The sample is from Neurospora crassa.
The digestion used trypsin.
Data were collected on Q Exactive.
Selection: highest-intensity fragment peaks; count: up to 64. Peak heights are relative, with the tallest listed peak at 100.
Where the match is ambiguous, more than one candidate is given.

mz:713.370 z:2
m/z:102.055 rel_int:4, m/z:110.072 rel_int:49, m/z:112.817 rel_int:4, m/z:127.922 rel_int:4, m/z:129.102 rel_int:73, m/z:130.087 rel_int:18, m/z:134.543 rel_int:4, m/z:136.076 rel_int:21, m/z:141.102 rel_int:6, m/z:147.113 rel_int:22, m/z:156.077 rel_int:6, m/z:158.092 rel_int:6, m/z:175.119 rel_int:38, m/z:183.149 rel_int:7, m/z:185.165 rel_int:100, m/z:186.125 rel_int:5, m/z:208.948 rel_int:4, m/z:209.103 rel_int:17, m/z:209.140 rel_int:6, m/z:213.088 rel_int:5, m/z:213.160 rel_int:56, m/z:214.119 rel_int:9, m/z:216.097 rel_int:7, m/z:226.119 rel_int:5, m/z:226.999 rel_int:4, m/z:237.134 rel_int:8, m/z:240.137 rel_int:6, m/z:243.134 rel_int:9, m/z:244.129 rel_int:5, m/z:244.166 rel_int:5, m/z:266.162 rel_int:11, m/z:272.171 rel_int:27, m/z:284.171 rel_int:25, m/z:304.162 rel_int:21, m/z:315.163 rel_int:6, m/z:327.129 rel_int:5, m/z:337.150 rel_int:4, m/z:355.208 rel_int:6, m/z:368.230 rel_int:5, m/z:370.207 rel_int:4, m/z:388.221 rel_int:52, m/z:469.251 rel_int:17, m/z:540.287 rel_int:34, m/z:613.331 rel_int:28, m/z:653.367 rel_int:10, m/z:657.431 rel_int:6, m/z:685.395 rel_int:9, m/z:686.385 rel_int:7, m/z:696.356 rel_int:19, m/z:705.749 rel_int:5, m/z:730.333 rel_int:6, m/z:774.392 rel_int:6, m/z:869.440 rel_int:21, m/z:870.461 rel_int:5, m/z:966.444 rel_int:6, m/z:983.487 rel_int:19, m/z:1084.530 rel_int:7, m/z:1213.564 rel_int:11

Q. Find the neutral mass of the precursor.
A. A neutral mass of 1424.725 Da follows from (m/z − 1.00728) × 2.

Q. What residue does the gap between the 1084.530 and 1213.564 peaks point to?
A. The gap equals 129.034 and corresponds to glutamate (E), which has a residue mass of 129.043.

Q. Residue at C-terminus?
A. K = lysine.

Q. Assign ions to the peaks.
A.
- imm(E), 102.06
- imm(H), 110.07
- y1-H2O, 129.10
- y1-NH3, 130.09
- y1, 147.11
- a2, 185.17
- int. AH, 209.10
- b2, 213.16
- int. TN, 216.10
- int. LE, 243.13
- y2-H2O, 266.16
- y2, 284.17
- y3, 355.21
- int. LANA, 370.21
- y4, 469.25
- y5, 540.29
- y6, 653.37
- y8, 869.44
- y9, 983.49
- y10, 1084.53
- y11, 1213.56

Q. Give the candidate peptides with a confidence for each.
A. VLETNSELANAHK (prob. 99%)

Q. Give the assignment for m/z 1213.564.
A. The ion y11 accounts for m/z 1213.564: the last 11 residues (ETNSELANAHK), charge 1+.

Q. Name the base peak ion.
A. The ion at m/z 185.165 is a2, corresponding to the first 2 residues (VL), charge 1+, minus CO.